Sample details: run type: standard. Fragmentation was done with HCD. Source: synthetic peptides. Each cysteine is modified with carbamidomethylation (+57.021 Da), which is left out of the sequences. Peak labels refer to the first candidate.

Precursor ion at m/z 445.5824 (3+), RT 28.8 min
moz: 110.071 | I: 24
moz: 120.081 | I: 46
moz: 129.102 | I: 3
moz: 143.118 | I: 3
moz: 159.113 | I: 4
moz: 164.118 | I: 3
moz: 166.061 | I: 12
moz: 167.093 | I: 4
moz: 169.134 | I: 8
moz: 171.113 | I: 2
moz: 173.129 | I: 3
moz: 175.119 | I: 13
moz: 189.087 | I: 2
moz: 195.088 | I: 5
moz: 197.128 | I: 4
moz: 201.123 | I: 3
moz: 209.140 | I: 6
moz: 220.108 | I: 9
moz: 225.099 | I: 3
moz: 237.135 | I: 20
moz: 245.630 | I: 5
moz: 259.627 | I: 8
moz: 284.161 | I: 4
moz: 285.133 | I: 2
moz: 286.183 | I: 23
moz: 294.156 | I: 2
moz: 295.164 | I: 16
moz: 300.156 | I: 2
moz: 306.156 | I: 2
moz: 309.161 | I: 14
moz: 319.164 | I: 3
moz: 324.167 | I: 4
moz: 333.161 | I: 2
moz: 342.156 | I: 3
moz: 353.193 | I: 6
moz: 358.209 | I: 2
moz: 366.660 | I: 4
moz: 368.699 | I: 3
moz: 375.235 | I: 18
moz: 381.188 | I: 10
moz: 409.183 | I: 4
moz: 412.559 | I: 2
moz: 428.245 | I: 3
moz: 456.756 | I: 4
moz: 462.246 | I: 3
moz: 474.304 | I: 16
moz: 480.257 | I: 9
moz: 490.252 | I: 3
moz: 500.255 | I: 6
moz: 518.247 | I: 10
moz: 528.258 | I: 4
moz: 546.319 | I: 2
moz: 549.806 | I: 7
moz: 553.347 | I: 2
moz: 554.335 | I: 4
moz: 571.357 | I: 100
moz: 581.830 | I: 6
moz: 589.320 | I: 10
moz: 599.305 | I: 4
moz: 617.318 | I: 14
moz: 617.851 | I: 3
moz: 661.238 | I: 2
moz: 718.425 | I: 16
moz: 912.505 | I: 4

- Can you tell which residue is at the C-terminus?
  R, that is, arginine.

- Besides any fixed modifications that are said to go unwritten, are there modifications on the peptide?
  None to report.

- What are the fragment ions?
  y_1 +R = 175.119; y_3 +SI = 375.235; y_4 +V = 474.304; y_5 +P = 571.357; y_5^2+ = 286.183; y_6 +F = 718.425; y_7^2+ +H = 428.245; y_8 +G = 912.505; y_8^2+ = 456.756; y_10^2+ +SV = 549.806; y_11^3+ +H = 412.559; b_2 +VH = 237.135; b_3 +S = 324.167; b_5 +VG = 480.257; b_6 +H = 617.318; b_6^2+ = 309.161; y_3-17 = 358.209; y_5-18 = 553.347; y_5-17 = 554.335; b_3-18 = 306.156; b_5-18 = 462.246; b_6-18 = 599.305; b_6-18^2+ = 300.156; a_2 = 209.140; a_6 = 589.320; int. GH-28 = 167.093; int. PV-28 = 169.134; int. SI-28 = 173.129; int. GH = 195.088; int. PV = 197.128; int. SI = 201.123; int. HS = 225.099; int. PVS = 284.161; int. HF = 285.133; int. VGH = 294.156; int. GHF = 342.156; int. HSVG = 381.188; imm(H) = 110.071; imm(F) = 120.081

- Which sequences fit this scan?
  VHSVGHFPVSIR (high)